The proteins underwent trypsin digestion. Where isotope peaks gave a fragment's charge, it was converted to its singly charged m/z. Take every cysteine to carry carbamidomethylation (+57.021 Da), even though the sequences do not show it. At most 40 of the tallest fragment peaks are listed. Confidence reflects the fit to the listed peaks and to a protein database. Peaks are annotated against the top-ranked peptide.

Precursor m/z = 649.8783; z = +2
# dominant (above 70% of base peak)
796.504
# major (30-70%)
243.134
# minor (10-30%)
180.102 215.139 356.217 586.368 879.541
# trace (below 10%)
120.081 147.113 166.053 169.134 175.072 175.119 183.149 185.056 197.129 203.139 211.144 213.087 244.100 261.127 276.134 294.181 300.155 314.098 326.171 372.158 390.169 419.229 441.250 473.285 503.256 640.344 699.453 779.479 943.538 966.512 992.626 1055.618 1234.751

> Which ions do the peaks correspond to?
175.12 [y1], 183.15 [int. PI-28], 211.14 [int. PI], 215.14 [a2], 243.13 [b2], 261.13 [int. LM(ox)], 356.22 [b3], 372.16 [int. ELM(ox)-18], 390.17 [int. ELM(ox)], 473.29 [y4], 503.26 [b4], 586.37 [y5], 699.45 [y6], 779.48 [y7-17], 796.50 [y7], 879.54 [y8-64], 943.54 [y8], 992.63 [y9-64]

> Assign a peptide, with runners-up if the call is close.
LELM(ox)PILGQLR - 99%